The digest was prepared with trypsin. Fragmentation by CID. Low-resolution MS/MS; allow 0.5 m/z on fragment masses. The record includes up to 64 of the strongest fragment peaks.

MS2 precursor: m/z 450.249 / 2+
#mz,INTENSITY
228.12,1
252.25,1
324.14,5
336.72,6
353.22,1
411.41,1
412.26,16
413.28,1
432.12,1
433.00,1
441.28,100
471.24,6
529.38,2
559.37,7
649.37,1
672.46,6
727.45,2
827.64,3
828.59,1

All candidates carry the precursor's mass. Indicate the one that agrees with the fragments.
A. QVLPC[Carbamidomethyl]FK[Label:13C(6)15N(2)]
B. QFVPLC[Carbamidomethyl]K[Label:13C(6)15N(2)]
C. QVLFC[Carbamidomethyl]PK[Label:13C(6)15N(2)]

Answer: C
b and y ion matches: 4 for A, 0 for B and 6 for C.

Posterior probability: 99%
Fragment matches: 441.28 precursor-H2O++; 412.26 y3; 559.37 y4; 471.24 b4-NH3; 336.72 y5++; 672.46 y5; 324.14 b3-NH3; 727.45 b6-H2O; 252.25 y2; 413.28 y3 isotope